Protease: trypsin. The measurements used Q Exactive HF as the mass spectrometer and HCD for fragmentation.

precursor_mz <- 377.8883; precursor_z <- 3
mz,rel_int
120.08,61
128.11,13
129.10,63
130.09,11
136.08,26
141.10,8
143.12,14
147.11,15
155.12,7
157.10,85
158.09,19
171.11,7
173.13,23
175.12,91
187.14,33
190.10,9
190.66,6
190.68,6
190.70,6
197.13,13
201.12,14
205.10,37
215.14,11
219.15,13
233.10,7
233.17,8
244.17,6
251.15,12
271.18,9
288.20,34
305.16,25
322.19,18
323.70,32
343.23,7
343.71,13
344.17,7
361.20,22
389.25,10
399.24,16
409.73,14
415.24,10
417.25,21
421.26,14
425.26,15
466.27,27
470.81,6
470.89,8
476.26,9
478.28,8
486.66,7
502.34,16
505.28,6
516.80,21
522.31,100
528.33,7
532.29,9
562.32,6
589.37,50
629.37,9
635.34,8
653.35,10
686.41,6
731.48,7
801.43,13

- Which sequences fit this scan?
  VTLGDTLTRR
Conf.: 0.99

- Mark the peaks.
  {"y1": 175.12, "y5^2": 323.70, "y8^2": 466.27, "a2": 173.13, "y9^2": 516.80, "y1-NH3": 158.09, "y7^2": 409.73, "b2": 201.12, "y3-NH3": 415.24, "y5-NH3": 629.37, "y4-NH3": 528.33}